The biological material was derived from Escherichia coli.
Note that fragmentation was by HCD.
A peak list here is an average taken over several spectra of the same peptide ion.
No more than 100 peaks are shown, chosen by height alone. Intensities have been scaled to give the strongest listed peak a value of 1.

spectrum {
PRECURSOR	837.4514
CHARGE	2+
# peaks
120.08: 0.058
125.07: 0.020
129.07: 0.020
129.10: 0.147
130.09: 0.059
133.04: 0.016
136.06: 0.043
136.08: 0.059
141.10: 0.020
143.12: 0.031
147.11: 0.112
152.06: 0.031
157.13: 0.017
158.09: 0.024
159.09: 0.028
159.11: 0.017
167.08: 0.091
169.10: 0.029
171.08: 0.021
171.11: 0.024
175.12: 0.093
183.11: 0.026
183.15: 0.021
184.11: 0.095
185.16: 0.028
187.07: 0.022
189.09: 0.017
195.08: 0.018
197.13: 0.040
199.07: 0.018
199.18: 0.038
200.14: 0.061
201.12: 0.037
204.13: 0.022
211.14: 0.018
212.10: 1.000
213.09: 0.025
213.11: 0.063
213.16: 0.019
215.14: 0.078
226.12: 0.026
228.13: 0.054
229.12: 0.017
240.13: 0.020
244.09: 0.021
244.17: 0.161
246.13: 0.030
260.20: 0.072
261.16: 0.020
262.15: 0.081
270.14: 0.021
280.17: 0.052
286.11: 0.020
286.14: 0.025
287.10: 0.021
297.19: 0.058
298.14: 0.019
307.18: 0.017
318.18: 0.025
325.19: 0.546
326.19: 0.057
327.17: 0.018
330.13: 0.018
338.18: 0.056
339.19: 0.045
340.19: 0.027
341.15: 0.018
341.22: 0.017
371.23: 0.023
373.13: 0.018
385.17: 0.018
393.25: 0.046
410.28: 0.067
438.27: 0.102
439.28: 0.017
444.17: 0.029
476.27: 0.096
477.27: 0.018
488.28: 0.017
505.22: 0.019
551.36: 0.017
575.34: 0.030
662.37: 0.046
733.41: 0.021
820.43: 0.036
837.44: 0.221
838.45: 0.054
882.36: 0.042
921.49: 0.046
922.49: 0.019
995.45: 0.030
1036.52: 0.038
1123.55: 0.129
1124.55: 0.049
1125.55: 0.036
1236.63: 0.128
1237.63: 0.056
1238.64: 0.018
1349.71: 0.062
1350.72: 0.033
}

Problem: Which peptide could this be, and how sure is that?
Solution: PNIILSDTSASVSELK, probability 0.99

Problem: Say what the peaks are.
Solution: y1 147.11 | y2 260.20 | y4 476.27 | y5 575.34 | y6 662.37 | y7 733.41 | y8 820.43 | y9 921.49 | y10 1036.52 | y11 1123.55 | y12 1236.63 | y13 1349.71 | b2 212.10 | b3 325.19 | b4 438.27 | b5 551.36 | y1-18 129.10 | y1-17 130.09 | y3-18 371.23 | b2-17 195.08 | b3-18 307.18 | a2 184.11 | a3 297.19 | a4 410.28 | internal-TS-18 171.08 | internal-LS-18 183.11 | internal-TS 189.09 | internal-NI-28 200.14 | internal-LS 201.12 | internal-NI 228.13 | internal-NII 341.22 | b2 M+1 213.11 | b3 M+1 326.19 | b4 M+1 439.28 | y4 M+1 477.27 | y9 M+1 922.49 | y11 M+1 1124.55 | y11 M+2 1125.55 | y12 M+1 1237.63 | y12 M+2 1238.64 | y13 M+1 1350.72